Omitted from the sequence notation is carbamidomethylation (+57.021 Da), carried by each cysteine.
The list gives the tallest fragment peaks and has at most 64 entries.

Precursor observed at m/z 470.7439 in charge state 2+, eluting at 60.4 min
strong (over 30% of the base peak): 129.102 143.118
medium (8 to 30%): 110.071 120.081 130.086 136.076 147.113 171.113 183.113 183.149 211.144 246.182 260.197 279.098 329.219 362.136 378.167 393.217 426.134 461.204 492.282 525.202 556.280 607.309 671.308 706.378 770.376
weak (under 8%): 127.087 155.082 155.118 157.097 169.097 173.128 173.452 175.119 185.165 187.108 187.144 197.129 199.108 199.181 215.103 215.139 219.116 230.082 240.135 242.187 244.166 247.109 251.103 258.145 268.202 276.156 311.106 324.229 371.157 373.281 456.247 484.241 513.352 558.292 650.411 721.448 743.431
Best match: GLVDYM(+15.99)VK
Match probability: 99%
Lower-ranked matches: none
Molecular formula: C42H69N9O13S | Theoretical neutral mass: 939.4736 Da | Error: -0.3 ppm | Matched intensity: 60% | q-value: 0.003 | Protein match: Lipoprotein (HMPREF0397_1998, D5RFL3) | Protein positions: 128-135 | Protein's organism: Fusobacterium nucleatum | Measured neutral mass: 939.473 Da
Ions assigned:
129.102 y1-H2O+
130.086 y1-NH3+
136.076 Imm-Y
143.118 a2+
147.113 y1+
171.113 b2+
242.187 a3+
246.182 y2+
329.219 y3-CH4SO+
378.167 VDY internal
393.217 y3+
426.134 DYM(+15.99) internal
492.282 y4-CH4SO+
525.202 VDYM(+15.99) internal
556.280 y4+
607.309 y5-CH4SO+
671.308 y5+
706.378 y6-CH4SO+
770.376 y6+

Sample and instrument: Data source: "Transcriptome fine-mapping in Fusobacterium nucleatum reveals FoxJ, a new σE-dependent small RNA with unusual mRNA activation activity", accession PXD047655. Sample from Fusobacterium nucleatum subsp. nucleatum ATCC 23726. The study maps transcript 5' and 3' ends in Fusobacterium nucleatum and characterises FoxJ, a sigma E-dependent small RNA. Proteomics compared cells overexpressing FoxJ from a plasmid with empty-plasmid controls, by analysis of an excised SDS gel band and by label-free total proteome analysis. Protein cleavage by trypsin. Instrument: Orbitrap Fusion (fragmentation by HCD).